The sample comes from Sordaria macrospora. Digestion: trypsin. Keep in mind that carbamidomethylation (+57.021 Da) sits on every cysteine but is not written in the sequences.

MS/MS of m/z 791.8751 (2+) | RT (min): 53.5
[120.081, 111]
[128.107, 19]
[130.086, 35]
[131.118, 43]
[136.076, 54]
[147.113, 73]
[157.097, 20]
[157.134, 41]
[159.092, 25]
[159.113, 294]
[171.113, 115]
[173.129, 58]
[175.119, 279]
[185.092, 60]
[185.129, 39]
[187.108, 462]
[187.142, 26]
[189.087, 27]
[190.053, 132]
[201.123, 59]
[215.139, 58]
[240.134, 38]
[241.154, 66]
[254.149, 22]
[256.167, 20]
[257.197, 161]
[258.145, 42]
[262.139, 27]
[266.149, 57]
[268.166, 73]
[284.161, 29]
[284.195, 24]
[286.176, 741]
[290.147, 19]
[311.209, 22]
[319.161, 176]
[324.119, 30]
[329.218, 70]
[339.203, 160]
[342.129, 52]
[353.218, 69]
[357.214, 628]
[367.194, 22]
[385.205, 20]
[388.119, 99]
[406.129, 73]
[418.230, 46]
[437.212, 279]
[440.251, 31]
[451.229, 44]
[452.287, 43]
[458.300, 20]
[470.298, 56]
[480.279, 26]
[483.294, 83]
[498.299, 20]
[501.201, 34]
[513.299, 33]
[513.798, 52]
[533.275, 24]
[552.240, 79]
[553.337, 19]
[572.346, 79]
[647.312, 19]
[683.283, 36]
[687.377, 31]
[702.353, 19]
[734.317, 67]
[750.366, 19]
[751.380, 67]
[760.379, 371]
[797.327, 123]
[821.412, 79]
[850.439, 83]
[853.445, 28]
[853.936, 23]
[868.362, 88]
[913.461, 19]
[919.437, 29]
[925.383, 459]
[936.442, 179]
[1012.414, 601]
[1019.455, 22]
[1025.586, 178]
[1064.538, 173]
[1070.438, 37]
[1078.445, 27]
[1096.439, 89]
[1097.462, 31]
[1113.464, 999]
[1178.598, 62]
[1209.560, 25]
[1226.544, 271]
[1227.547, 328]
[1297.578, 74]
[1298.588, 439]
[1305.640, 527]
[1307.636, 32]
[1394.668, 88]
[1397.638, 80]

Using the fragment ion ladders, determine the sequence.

Converting the precursor at m/z 791.8751 (2+) to neutral mass gives 1581.736 Da.

The y-ion series, read from the C-terminus, with a start of 19.018 (water plus a proton):
y1 175.119: +156.101 = R
y2 290.147: +115.028 = D
y3 437.212: +147.065 = F
y4 552.240: +115.028 = D
y5 683.283: +131.043 = M
y6 797.327: +114.044 = N
y7 868.362: +71.035 = A
y8 925.383: +57.021 = G
y9 1012.414: +87.031 = S
y10 1113.464: +101.050 = T
y11 1226.544: +113.080 = L/I
y12 1297.578: +71.034 = A
From the last y ion to the whole peptide (MH+): 285.16 = a gap that could be V + W

The b series goes from the N-terminus, and its starting value is a proton (1.007):
b2 187.108: +186.101 = a gap that could be S + V
b3 286.176: +99.068 = V
b4 357.214: +71.038 = A
b5 470.298: +113.084 = L/I

From these steps alone: {186.101}VALTSGANMDFDR. L is written for L/I.

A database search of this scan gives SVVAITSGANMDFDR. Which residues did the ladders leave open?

SV accounts for the 186.101 gap (calc. 186.100).
Calculated mass 1581.746 Da; observed 1581.736 Da.

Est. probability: 90%
Assignments:
| m/z | ion |
|---|---|
| 175.119 | y1 +R |
| 290.147 | y2 +D |
| 437.212 | y3 +F |
| 552.240 | y4 +D |
| 683.283 | y5 +M |
| 797.327 | y6 +N |
| 868.362 | y7 +A |
| 925.383 | y8 +G |
| 1012.414 | y9 +S |
| 1113.464 | y10 +T |
| 1226.544 | y11 +I |
| 1297.578 | y12 +A |
| 187.108 | b2 +SV |
| 286.176 | b3 +V |
| 357.214 | b4 +A |
| 470.298 | b5 +I |
| 1096.439 | y10-NH3 |
| 268.166 | b3-H2O |
| 339.203 | b4-H2O |
| 452.287 | b5-H2O |
| 553.337 | b6-H2O |
| 159.113 | a2 |
| 329.218 | a4 |
| 157.134 | internal AI-CO |
| 171.113 | internal VA |
| 185.129 | internal AI |
| 189.087 | internal TS |
| 215.139 | internal IT |
| 284.195 | internal VAI |
| 120.081 | F immonium |
| 1227.547 | y11 isotope |